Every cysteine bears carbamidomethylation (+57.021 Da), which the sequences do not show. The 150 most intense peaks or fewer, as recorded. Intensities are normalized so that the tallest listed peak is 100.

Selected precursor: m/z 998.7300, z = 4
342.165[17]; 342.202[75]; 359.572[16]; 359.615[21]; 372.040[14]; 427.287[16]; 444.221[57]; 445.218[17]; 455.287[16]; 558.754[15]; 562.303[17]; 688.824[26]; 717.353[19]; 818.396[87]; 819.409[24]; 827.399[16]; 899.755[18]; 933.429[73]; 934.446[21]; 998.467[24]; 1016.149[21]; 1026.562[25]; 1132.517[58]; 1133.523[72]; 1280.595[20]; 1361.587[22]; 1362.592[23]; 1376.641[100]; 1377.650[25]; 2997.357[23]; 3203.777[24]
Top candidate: ILDILGETCKSEPVKEESSELEQPFAQDTSSVGPDR with an M+1 precursor
Confidence in the match: low
Also possible: ILDILGETCKSEPVKEESSELEQ[+0.9840]PFAQDTSSVGPDR - very low
Measured neutral mass: 3990.891 Da (M+1 peak)
Peak annotations (first sequence):
ion	m/z
y13	1376.641
y8	818.396
b3	342.202
y9	933.429
y11+i	1133.523
y11	1132.517
y4	444.221
y13²⁺	688.824
y13+i	1377.650
y7	717.353
a4	427.287
b4	455.287

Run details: The sample under study is from Homo sapiens. Sample details: material: lymph node metastasis tissue; clinical group: metastatic melanoma; extract: tryptic peptides, SCX fractionated; method: nano-LC C18, Q Exactive top10 DDA; fraction: SCX fraction 100 mM KCl. Protein digestion was performed with trypsin. The technique used to fragment the peptides was HCD.